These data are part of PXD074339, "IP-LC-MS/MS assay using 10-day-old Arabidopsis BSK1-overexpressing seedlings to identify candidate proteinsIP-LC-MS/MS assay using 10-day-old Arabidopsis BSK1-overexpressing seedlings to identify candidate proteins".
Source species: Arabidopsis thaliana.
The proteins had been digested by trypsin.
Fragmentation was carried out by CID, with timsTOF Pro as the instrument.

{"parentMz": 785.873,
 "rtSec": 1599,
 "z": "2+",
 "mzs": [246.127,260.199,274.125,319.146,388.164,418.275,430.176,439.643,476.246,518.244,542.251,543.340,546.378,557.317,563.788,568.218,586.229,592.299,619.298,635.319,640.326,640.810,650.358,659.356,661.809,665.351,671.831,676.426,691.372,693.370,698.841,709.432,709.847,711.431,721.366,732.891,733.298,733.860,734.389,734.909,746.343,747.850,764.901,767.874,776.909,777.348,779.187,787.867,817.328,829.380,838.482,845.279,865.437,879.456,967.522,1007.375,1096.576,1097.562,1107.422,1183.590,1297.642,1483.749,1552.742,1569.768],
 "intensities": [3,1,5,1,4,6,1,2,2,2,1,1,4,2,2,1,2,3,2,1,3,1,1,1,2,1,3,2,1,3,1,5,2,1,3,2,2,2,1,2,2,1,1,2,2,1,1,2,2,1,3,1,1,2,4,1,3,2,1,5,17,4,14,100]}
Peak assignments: 260.20 [y2+], 418.28 [y4+], 709.43 [y6+], 838.48 [y7+], 967.52 [y8+], 1096.58 [y9+], 1183.59 [y10+], 592.30 [y10++], 1297.64 [y11+], 1483.75 [y12+], 274.13 [b2+], 388.16 [b3+], 733.30 [b6+], 640.33 [y11-H2O++], 640.81 [y11-NH3++], 733.86 [y12-NH3++], 586.23 [b5-H2O+], 1007.38 [b8-H2O+], 246.13 [a2+]
Interpretation: SWNSEEEYKSALK
P(correct): 99%
Share of listed intensity explained: 28%
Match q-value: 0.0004
Precursor neutral mass: 1569.731 Da